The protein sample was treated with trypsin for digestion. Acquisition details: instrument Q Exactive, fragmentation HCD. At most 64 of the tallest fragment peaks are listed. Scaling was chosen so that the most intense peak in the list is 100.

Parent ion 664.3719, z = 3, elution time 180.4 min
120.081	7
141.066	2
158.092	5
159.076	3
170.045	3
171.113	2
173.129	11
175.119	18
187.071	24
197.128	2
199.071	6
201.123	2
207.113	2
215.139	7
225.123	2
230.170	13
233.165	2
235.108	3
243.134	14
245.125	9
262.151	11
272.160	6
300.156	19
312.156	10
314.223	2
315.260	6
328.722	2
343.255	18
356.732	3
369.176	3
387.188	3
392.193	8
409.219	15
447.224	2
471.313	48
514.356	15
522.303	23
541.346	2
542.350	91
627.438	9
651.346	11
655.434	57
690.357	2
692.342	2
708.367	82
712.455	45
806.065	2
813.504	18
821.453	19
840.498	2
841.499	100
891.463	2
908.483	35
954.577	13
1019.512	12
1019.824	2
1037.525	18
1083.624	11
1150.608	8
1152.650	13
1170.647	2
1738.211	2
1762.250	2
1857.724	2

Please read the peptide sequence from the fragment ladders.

The precursor's neutral mass is 1990.094 Da, given m/z 664.3719 and charge 3+.

y ladder, read from the C-terminal end, beginning with water plus a proton (19.018):
y1 175.119: +156.101 = R
y2 262.151: +87.032 = S
y3 409.219: +147.068 = F
y4 522.303: +113.084 = L/I
y5 651.346: +129.043 = E
y6 708.367: +57.021 = G
y7 821.453: +113.086 = L/I
y8 908.483: +87.030 = S
y9 1037.525: +129.042 = E
y10 1150.608: +113.083 = L/I
Subtracting the last y ion from MH+: 840.49 = a stretch of undetermined residues

Reading from the N-terminal end, the b series starts at a proton (1.007):
b1 343.255: +342.248 = L/I with the terminal +229.16
b2 471.313: +128.058 = Q
b3 542.350: +71.037 = A
b4 655.434: +113.084 = L/I
b5 712.455: +57.021 = G
b6 841.499: +129.044 = E
b7 954.577: +113.078 = L/I
b8 1083.624: +129.047 = E
b9 1170.647: +87.023 = S

This spectrum was matched to [TMT6plex]-LQAIGELESIGELFSR, which has a computed mass of 1990.094 Da. The masses do not tell L from I, so that choice is not read from the ladders.

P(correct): 99%
Labelled peaks: [(841.499, "b6"), (542.350, "b3"), (708.367, "y6"), (655.434, "b4"), (471.313, "b2"), (712.455, "b5"), (908.483, "y8"), (187.071, "GE internal"), (522.303, "y4"), (300.156, "IGE internal"), (821.453, "y7"), (175.119, "y1"), (813.504, "a6"), (1037.525, "y9"), (343.255, "b1"), (514.356, "a3"), (409.219, "y3"), (243.134, "EL internal"), (1152.650, "b9-H2O"), (954.577, "b7"), (230.170, "intact tag"), (1019.512, "y9-H2O"), (262.151, "y2"), (1083.624, "b8"), (651.346, "y5"), (173.129, "SI-CO internal"), (627.438, "a4"), (245.125, "y2-NH3"), (1150.608, "y10"), (392.193, "y3-NH3"), (120.081, "imm F"), (215.139, "EL-CO internal"), (315.260, "a1"), (158.092, "y1-NH3"), (235.108, "FS internal"), (159.076, "GE-CO internal"), (387.188, "ESIG internal"), (225.123, "EL-H2O internal"), (690.357, "y6-H2O"), (1170.647, "b9"), (171.113, "IG internal"), (891.463, "y8-NH3"), (207.113, "FS-CO internal"), (201.123, "SI internal"), (447.224, "GELF internal")]